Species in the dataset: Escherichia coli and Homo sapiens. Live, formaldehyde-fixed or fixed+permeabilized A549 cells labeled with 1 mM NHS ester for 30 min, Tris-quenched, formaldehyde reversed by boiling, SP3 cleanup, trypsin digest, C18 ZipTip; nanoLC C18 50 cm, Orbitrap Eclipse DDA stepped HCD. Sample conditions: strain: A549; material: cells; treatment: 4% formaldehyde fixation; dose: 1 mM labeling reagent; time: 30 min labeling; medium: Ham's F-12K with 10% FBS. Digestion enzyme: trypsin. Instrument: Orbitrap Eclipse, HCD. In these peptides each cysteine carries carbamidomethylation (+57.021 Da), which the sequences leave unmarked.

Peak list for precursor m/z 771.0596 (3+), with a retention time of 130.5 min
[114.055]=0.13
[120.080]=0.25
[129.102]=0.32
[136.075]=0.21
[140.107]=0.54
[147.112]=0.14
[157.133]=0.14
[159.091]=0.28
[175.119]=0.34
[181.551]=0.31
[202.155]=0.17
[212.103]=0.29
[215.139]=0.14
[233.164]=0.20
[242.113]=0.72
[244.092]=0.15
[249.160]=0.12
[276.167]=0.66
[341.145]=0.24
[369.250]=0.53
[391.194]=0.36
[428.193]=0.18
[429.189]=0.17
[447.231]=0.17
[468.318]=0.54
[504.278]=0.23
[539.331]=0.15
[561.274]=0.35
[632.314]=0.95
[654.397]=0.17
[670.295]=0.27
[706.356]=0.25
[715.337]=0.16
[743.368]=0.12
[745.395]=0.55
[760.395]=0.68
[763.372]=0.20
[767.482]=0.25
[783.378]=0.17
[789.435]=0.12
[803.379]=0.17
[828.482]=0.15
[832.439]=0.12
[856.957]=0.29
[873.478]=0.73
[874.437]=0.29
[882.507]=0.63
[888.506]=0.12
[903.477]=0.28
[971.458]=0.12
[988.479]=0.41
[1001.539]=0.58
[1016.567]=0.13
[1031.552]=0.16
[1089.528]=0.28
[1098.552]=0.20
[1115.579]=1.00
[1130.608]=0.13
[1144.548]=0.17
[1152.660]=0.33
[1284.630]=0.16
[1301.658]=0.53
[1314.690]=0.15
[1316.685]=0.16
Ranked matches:
#1 K[Propionyl]K[Propionyl]VWLDPNETNEIANANSR | 0.80
#2 [Propionyl]-KK[Propionyl]VWLDPNETNEIANANSR | 0.10
The peaks do not settle the modification site.
Source protein: Large ribosomal subunit protein eL19 (RPL19, P84098) | Position in protein: 20-38 | Precursor neutral mass: 2310.157 Da
Peak annotations (best match): 157.133 is a1, 159.091 is immonium W, 175.119 is y1, 341.145 is int(PNE), 369.250 is b2, 447.231 is y4, 468.318 is b3, 561.274 is y5, 632.314 is y6, 654.397 is b4, 715.337 is y13²⁺, 745.395 is y7, 767.482 is b5, 874.437 is y8, 882.507 is b6, 971.458 is y9-NH3, 988.479 is y9, 1089.528 is y10